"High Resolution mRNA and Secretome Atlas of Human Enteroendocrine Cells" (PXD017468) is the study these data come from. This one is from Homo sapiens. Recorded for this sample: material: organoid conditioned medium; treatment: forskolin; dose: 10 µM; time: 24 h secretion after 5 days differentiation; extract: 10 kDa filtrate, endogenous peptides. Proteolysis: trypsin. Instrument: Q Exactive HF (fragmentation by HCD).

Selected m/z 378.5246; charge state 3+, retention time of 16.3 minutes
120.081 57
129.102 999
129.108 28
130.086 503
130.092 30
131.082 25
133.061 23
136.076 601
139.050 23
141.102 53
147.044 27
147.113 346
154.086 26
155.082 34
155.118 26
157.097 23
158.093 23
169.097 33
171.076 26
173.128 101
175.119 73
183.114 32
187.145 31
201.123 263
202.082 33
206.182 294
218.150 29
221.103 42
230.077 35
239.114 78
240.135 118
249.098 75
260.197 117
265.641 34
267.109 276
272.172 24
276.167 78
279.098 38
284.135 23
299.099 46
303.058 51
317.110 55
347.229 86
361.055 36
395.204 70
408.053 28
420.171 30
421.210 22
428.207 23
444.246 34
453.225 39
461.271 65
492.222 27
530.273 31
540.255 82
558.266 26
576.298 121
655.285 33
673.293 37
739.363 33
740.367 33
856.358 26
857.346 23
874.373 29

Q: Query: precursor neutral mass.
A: 1132.552 Da, found by subtracting 1.00728 from the m/z and multiplying the difference by 3.

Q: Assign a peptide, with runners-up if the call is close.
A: HEKYDNSLK
Match confidence: 99%
Other possibilities: none

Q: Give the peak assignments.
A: 129.102 (y1-18) | 136.076 (immonium Y) | 130.086 (y1-17) | 147.113 (y1) | 267.109 (b2) | 201.123 (SL internal) | 576.298 (y5) | 260.197 (y2) | 173.128 (SL-28 internal) | 347.229 (y3) | 540.255 (b4-18) | 239.114 (a2) | 249.098 (b2-18) | 395.204 (b3) | 461.271 (y4) | 317.110 (DNS internal) | 299.099 (DNS-18 internal) | 279.098 (YD internal) | 673.293 (b5) | 230.077 (DN internal) | 444.246 (y4-17) | 202.082 (NS internal) | 739.363 (y6) | 655.285 (b5-18) | 183.114 (SL-18 internal) | 530.273 (a4) | 874.373 (b7) | 558.266 (b4) | 856.358 (b7-18) | 857.346 (b7-17) | 421.210 (EKY internal)

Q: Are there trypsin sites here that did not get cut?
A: The chain stayed uncut after K3, which makes 1.

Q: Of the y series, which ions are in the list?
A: y1, y2, y3, y4, y5 and y6.

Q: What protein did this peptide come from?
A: Glyceraldehyde-3-phosphate dehydrogenase (GAPDH, P04406), residues 137 to 145.